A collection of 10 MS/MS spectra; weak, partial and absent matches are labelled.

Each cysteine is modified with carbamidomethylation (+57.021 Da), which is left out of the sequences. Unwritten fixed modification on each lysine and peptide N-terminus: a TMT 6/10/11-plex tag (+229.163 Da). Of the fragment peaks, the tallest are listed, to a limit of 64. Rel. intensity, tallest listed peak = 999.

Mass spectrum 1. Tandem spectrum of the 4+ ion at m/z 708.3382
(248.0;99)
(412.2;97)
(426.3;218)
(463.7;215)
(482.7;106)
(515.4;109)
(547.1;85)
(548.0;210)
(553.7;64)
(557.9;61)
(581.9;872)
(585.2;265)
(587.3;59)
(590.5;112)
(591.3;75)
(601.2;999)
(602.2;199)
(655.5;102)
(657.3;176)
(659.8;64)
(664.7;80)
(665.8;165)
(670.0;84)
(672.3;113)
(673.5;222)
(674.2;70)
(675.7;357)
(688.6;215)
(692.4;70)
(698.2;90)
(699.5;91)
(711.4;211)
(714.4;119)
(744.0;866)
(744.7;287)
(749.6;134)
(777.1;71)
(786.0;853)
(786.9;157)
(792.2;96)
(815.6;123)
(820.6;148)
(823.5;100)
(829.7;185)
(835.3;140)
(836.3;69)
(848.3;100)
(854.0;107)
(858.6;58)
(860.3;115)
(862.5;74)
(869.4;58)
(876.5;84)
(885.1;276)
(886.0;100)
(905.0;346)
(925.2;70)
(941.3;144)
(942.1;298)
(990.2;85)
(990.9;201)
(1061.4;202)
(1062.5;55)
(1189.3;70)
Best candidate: QQDLHLES(+79.97)PQRQPEYSPESPR (prob. 0.99)
Modified residues: phosphorylation on S8 | Formula: C115[13C]4H186N34[15N]O43P | Calculated monoisotopic mass: 2829.3286 Da | Precursor error: -1.7 ppm | Bonds covered: 11 of 20 | Protein: Coiled-coil domain-containing protein 86 (CCDC86, Q9H6F5) | Residues whose order the peaks leave open: Q1-D3, L6-E7, P9-Q10, P13-E14, P17-R21
Peak assignments: 585.2 = y5 | 672.3 = y6 | 835.3 = y7 | 1061.4 = y9 | 1189.3 = y10 | 673.5 = y11^2 | 786.0 = y13^2 | 869.4 = y14^2 | 990.9 = y16^2 | 601.2 = b3 | 714.4 = b4 | 426.3 = b5^2 | 581.9 = b8-H3PO4^2 | 876.5 = b12-H2O^2 | 557.9 = b12-H3PO4^3 | 482.7 = b6^2 or y8^2 | 602.2 = b3 iso1 | 1062.5 = y9 iso1

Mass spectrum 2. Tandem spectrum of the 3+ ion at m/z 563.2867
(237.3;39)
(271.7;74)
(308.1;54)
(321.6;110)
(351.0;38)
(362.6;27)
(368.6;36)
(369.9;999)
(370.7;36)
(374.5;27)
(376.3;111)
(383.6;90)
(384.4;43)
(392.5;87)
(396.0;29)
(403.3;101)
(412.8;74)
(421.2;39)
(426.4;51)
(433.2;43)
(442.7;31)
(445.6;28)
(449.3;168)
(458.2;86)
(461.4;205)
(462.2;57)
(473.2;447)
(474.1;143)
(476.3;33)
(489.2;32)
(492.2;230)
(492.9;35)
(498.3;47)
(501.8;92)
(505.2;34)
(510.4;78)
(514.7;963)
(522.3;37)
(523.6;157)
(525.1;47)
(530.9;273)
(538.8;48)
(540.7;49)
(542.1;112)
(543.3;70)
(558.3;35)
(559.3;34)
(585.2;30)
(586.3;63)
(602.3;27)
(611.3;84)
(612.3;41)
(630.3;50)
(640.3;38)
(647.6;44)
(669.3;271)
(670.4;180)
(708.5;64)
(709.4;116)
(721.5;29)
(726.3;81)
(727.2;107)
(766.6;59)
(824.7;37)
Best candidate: VGSLT(+79.97)PPSS(+79.97)PK (prob. 0.95)
Modified residues: phosphorylation on T5 and phosphorylation on S9 | Formula: C63[13C]8H122N14[15N]2O26P2 | Calculated monoisotopic mass: 1686.8401 Da | Precursor error: -1.1 ppm | Bonds covered: 5 of 10 | Protein: AP2-associated protein kinase 1 (AAK1, Q2M2I8) | Residues whose order the peaks leave open: V1-L4, S9-P10
Peak assignments: 376.3 = y1 | 640.3 = y3 | 727.2 = y4 | 461.4 = y6^2 | 586.3 = b4 | 542.1 = y3-H3PO4 | 709.4 = y4-H2O | 726.3 = y5-H3PO4 | 669.3 = b5-H3PO4 | 383.6 = b6-H3PO4^2 | 473.2 = y2 or b3 | 530.9 = precursor-H3PO4^3

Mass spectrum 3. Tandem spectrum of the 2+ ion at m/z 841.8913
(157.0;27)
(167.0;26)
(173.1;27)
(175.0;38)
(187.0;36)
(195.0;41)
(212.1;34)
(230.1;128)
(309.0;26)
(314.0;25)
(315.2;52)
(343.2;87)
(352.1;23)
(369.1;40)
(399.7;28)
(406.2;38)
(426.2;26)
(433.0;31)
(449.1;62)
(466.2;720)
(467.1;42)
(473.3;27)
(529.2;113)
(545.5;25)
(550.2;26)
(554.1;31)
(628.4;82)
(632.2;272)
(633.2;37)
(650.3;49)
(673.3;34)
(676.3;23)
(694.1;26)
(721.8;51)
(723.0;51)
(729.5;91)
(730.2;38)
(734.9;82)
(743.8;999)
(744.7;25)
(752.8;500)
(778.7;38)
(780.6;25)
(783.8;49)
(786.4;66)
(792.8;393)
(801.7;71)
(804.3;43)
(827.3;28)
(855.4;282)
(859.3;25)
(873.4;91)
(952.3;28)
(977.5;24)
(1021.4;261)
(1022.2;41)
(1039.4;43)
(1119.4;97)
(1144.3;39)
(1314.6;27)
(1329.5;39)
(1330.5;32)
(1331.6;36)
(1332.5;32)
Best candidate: LGEVTGS(+79.97)PS(+79.97)PPPR (prob. 0.98)
Modified residues: phosphorylation on S7 and phosphorylation on S9 | Formula: C64[13C]4H114N17[15N]O27P2 | Calculated monoisotopic mass: 1681.7681 Da | Precursor error: -0.0 ppm | Bonds covered: 9 of 12 | Residues whose order the peaks leave open: G2-E3, P8-S9
Peak assignments: 175.0 = y1 | 369.1 = y3 | 466.2 = y4 | 730.2 = y6 | 343.2 = b1 | 529.2 = b3 | 628.4 = b4 | 729.5 = b5 | 786.4 = b6 | 1314.6 = b10 | 157.0 = y1-H2O | 352.1 = y3-NH3 | 632.2 = y6-H3PO4 | 855.4 = b7-H3PO4 | 1119.4 = b9-H3PO4 | 315.2 = a1 | 792.8 = precursor-H3PO4^2 | 467.1 = y4 iso1

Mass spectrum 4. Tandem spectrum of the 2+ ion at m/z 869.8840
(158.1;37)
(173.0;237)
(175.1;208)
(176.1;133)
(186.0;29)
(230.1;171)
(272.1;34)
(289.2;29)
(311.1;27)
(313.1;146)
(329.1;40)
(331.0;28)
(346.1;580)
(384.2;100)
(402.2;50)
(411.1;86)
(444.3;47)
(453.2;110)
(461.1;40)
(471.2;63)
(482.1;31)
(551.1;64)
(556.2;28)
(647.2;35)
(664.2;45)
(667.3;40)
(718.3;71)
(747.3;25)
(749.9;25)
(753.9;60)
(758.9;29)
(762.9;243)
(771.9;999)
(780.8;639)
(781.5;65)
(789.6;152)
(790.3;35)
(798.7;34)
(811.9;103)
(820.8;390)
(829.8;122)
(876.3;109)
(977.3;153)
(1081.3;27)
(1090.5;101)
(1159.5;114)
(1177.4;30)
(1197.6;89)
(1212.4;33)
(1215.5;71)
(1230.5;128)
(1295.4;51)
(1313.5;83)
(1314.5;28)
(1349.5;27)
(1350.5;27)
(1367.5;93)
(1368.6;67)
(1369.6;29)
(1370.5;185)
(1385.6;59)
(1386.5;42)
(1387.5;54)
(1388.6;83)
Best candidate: T(+79.97)AS(+79.97)LTSAASVDGNR (prob. 0.98)
Modified residues: phosphorylation on T1 and phosphorylation on S3 | Formula: C61[13C]4H114N19[15N]O31P2 | Calculated monoisotopic mass: 1737.7539 Da | Precursor error: -0.2 ppm | Bonds covered: 11 of 13 | Protein: Protein NDRG2 (NDRG2, Q9UN36) | Residues whose order the peaks leave open: S6-A7, S9-V10
Peak assignments: 175.1 = y1 | 289.2 = y2 | 346.1 = y3 | 461.1 = y4 | 647.2 = y6 | 718.3 = y7 | 876.3 = y9 | 977.3 = y10 | 1090.5 = y11 | 411.1 = b1 | 482.1 = b2 | 158.1 = y1-NH3 | 272.1 = y2-NH3 | 329.1 = y3-NH3 | 1159.5 = y12-H3PO4 | 1230.5 = y13-H3PO4 | 384.2 = b2-H3PO4 | 551.1 = b3-H3PO4 | 664.2 = b4-H3PO4 | 1295.4 = b11-H3PO4 | 820.8 = precursor-H3PO4^2

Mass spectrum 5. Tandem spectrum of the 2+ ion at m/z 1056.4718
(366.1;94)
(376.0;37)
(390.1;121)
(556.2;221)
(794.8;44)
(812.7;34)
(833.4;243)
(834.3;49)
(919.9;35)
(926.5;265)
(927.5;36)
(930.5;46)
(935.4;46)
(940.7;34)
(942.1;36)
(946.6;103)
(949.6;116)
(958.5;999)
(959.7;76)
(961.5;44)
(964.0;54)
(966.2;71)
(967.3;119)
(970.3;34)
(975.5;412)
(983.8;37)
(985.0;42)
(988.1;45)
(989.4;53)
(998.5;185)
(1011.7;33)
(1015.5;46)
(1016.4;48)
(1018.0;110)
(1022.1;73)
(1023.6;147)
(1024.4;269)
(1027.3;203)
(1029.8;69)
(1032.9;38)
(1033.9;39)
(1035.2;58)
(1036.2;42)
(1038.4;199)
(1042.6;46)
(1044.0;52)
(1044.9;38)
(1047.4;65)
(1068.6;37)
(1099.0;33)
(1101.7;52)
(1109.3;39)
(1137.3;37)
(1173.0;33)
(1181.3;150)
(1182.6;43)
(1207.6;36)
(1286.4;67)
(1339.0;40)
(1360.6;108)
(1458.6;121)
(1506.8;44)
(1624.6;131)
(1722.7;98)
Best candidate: CPS(+79.97)PTM(+15.99)S(+79.97)LPSSWK (prob. 0.60); alternatively CPS(+79.97)PT(+79.97)M(+15.99)SLPSSWK (prob. 0.30)
Protein: Synaptopodin (SYNPO, Q8N3V7)
Peak assignments (first sequence): 833.4 = y5 | 946.6 = y6 | 1458.6 = y10 | 1722.7 = y12 | 390.1 = b1 | 1015.5 = y7-H3PO4 | 1360.6 = y10-H3PO4 | 1624.6 = y12-H3PO4 | 556.2 = b3-H3PO4 | 1181.3 = b8-H3PO4 | 1047.4 = precursor-H2O^2

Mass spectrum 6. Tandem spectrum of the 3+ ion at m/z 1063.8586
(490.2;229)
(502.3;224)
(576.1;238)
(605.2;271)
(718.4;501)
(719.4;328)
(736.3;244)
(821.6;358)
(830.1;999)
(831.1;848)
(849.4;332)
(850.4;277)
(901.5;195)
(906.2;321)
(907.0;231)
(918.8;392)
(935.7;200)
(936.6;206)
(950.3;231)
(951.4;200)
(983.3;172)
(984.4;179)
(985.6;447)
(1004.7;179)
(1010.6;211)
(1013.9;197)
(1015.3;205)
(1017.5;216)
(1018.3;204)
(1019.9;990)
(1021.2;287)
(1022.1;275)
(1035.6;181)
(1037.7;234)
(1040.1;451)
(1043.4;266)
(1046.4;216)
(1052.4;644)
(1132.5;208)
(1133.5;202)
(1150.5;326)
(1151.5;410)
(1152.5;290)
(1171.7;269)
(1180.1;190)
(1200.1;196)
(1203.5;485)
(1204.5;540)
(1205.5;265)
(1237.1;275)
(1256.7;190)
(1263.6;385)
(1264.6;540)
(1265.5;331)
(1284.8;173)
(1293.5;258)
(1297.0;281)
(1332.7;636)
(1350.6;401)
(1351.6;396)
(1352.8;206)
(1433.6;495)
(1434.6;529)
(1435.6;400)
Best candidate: TGNAYLTAELST(+79.97)PDGSVADGEILDNK (prob. 0.50); alternatively TGNAYLTAELS(+79.97)TPDGSVADGEILDNK (prob. 0.35); alternatively TGNAYLTAELSTPDGS(+79.97)VADGEILDNK (prob. 0.10)
Protein: Tripartite motif-containing protein 2 (TRIM2, Q9C040)
Peak assignments (first sequence): 490.2 = y2 | 605.2 = y3 | 718.4 = y4 | 1017.5 = y7 | 1132.5 = y8 | 1203.5 = y9 | 830.1 = y14^2 | 502.3 = b3 | 736.3 = b5 | 849.4 = b6 | 950.3 = b7 | 1150.5 = b9 | 1263.6 = b10 | 1180.1 = b21^2 | 1293.5 = b23^2 | 1433.6 = b12-H3PO4 | 1350.6 = b11 or b24^2 | 1434.6 = b12-H3PO4 iso1

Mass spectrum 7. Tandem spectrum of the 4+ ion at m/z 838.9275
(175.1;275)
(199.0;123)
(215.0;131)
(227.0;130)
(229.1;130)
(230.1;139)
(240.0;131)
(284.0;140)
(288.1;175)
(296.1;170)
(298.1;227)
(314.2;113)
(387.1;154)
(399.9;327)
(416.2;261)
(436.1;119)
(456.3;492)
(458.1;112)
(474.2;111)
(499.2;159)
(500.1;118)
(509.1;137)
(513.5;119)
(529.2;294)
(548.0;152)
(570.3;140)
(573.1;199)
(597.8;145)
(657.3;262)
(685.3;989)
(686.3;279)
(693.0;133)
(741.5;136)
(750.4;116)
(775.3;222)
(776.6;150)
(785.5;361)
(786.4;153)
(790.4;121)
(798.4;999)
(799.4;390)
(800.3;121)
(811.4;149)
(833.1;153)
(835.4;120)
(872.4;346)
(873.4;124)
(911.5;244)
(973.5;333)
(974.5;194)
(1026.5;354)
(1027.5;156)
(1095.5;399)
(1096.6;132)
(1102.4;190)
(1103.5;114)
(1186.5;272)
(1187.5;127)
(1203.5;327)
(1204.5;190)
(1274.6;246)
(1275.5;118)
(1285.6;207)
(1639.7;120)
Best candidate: LGVADIIDCVVLTSS(+79.97)PEATETSQQLQLR (prob. 0.75); alternatively LGVADIIDCVVLTS(+79.97)SPEATETSQQLQLR (prob. 0.20); alternatively LGVADIIDCVVLT(+79.97)SSPEATETSQQLQLR (prob. 0.05)
Protein: NFATC2-interacting protein (NFATC2IP, Q8NCF5)
Peak assignments (first sequence): 175.1 = y1 | 288.1 = y2 | 416.2 = y3 | 529.2 = y4 | 657.3 = y5 | 785.5 = y6 | 872.4 = y7 | 973.5 = y8 | 1102.4 = y9 | 1203.5 = y10 | 1274.6 = y11 | 499.2 = b3 | 570.3 = b4 | 685.3 = b5 | 798.4 = b6 | 399.9 = b6^2 | 911.5 = b7 | 456.3 = b7^2 | 1026.5 = b8 | 1186.5 = b9 | 693.0 = b11^2 | 1285.6 = b10 or y23-H3PO4^2 | 686.3 = b5 iso1 | 786.4 = y6 iso1 | 799.4 = b6 iso1 | 873.4 = y7 iso1 | 974.5 = y8 iso1 | 1027.5 = b8 iso1 | 1103.5 = y9 iso1 | 1187.5 = b9 iso1 | 1204.5 = y10 iso1 | 1275.5 = y11 iso1

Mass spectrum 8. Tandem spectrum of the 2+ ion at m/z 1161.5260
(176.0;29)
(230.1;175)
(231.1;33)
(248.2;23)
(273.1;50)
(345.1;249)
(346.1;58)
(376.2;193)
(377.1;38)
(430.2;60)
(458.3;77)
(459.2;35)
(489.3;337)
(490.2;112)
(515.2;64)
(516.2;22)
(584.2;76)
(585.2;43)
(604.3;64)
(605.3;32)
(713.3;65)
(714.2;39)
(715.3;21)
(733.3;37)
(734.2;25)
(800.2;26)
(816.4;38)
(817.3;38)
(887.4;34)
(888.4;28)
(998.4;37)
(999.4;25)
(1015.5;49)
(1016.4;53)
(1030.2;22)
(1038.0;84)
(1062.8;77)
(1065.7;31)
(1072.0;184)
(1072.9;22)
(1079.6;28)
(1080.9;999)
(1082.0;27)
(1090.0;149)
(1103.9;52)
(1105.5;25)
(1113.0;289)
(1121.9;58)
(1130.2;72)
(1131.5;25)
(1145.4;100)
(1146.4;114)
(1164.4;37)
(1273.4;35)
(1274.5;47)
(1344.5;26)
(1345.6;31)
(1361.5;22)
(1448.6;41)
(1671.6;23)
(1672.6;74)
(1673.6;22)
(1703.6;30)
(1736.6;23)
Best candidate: DIGSEST(+79.97)EDQAM(+15.99)EDIK (prob. 0.40); alternatively DIGS(+79.97)ESTEDQAM(+15.99)EDIK (prob. 0.30); alternatively DIGSES(+79.97)TEDQAM(+15.99)EDIK (prob. 0.25)
Peak assignments (first sequence): 376.2 = y1 | 489.3 = y2 | 604.3 = y3 | 733.3 = y4 | 345.1 = b1 | 458.3 = b2 | 515.2 = b3 | 999.4 = b7 | 1703.6 = y12-NH3 | 584.2 = b4-H2O | 713.3 = b5-H2O | 800.2 = b6-H2O | 1145.4 = b9-H3PO4 | 1273.4 = b10-H3PO4 | 1344.5 = b11-H3PO4 | 430.2 = a2 | 1113.0 = precursor-H3PO4^2 | 377.1 = y1 iso1 | 490.2 = y2 iso1 | 516.2 = b3 iso1 | 605.3 = y3 iso1 | 714.2 = b5-H2O iso1

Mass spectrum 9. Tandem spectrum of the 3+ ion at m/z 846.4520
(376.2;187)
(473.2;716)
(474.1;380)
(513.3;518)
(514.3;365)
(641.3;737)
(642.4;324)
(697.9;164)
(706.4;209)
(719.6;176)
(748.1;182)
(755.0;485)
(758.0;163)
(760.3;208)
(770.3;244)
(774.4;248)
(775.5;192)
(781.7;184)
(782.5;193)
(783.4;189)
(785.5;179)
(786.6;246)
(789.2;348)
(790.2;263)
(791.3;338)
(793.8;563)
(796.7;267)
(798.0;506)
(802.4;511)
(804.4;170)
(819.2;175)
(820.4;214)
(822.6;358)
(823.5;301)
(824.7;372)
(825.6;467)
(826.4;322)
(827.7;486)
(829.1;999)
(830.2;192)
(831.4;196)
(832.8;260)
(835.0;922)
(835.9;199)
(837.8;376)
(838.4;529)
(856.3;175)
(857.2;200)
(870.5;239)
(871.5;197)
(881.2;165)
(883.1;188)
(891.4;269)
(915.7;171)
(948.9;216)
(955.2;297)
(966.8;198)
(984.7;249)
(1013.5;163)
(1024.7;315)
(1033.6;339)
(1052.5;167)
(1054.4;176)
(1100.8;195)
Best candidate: no peptide assigned

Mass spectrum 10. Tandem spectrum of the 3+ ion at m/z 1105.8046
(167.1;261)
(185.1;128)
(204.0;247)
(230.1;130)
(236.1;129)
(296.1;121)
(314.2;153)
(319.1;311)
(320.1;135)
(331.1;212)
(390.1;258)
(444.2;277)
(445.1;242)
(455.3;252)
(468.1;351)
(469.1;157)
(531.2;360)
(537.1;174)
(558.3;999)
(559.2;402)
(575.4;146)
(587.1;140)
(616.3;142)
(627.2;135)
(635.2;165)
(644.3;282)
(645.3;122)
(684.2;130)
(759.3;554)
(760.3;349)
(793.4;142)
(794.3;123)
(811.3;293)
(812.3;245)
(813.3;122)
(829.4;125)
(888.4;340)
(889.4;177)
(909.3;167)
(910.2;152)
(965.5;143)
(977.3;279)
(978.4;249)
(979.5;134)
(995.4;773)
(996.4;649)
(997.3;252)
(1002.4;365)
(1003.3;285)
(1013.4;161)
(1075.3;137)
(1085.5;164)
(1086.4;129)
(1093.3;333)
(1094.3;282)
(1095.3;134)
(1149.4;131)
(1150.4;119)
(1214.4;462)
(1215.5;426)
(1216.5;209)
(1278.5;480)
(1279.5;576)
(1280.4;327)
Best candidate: TISIDENM(+15.99)EPS(+79.97)PTGDFYPSPSS(+79.97)PAAGSR (prob. 0.40); alternatively TISIDENM(+15.99)EPS(+79.97)PTGDFYPSPS(+79.97)SPAAGSR (prob. 0.25); alternatively TISIDENM(+15.99)EPSPTGDFYPS(+79.97)PSS(+79.97)PAAGSR (prob. 0.10); alternatively TISIDENM(+15.99)EPS(+79.97)PTGDFYPS(+79.97)PSSPAAGSR (prob. 0.05); alternatively something unlisted (prob. 0.20)
Protein: Nuclear factor 1 B-type (NFIB, O00712)
Peak assignments (first sequence): 319.1 = y3 | 390.1 = y4 | 558.3 = y6 | 812.3 = y8 | 909.3 = y9 | 455.3 = y9^2 | 996.4 = y10 | 1093.3 = y11 | 1214.4 = y22^2 | 1279.5 = y23^2 | 331.1 = b1 | 444.2 = b2 | 531.2 = b3 | 644.3 = b4 | 759.3 = b5 | 888.4 = b6 | 1002.4 = b7 | 1149.4 = b8 | 1278.5 = b9 | 627.2 = y7-H3PO4 | 314.2 = y7-H3PO4^2 | 811.3 = y9-H3PO4 | 995.4 = y11-H3PO4 | 559.2 = y6 iso1 | 645.3 = b4 iso1 | 760.3 = b5 iso1 | 813.3 = y8 iso1 | 889.4 = b6 iso1 | 997.3 = y10 iso1 | 1003.3 = b7 iso1 | 1094.3 = y11 iso1 | 1150.4 = b8 iso1

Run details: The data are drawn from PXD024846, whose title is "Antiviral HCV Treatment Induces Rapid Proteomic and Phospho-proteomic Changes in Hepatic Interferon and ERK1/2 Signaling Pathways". Sample species: Homo sapiens. Data were collected on Orbitrap Fusion. Low-resolution MS/MS; allow 0.5 m/z on fragment masses.